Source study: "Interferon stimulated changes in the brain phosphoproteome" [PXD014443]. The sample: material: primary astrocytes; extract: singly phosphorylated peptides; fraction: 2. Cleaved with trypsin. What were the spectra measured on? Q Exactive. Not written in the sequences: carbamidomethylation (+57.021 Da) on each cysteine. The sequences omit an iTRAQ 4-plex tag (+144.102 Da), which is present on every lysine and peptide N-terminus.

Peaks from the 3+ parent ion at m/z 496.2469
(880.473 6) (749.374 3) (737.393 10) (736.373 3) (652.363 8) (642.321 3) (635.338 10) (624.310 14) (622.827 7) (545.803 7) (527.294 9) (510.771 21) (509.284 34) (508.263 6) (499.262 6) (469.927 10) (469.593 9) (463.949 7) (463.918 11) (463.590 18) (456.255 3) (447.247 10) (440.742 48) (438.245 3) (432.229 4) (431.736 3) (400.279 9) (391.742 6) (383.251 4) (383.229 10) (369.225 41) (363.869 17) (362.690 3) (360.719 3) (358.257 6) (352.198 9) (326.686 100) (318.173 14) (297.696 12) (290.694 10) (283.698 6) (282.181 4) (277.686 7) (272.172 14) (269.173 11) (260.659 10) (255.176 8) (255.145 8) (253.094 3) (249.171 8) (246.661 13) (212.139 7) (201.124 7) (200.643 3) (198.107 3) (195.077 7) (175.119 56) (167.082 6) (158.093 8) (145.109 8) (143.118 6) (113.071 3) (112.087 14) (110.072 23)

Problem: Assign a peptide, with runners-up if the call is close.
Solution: {"VRHDLDAS[+79.9663]PPR": 0.99}

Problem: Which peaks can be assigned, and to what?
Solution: [(175.119, "y_1"), (272.172, "y_2"), (369.225, "y_3"), (400.279, "b_2"), (200.643, "b_2(2+)"), (269.173, "b_3(2+)"), (652.363, "b_4"), (326.686, "b_4(2+)"), (383.229, "b_5(2+)"), (880.473, "b_6"), (440.742, "b_6(2+)"), (158.093, "y_1-NH3"), (255.145, "y_2-NH3"), (352.198, "y_3-NH3"), (438.245, "y_4-H3PO4"), (509.284, "y_5-H3PO4"), (624.310, "y_6-H3PO4"), (737.393, "y_7-H3PO4"), (383.251, "b_2-NH3"), (260.659, "b_3-NH3(2+)"), (635.338, "b_4-NH3"), (318.173, "b_4-NH3(2+)"), (431.736, "b_6-H2O(2+)"), (432.229, "b_6-NH3(2+)"), (510.771, "b_8-H3PO4(2+)"), (463.590, "p-H3PO4(3+)"), (253.094, "internal HD"), (110.072, "imm H"), (112.087, "imm R-NH3"), (145.109, "whole tag")]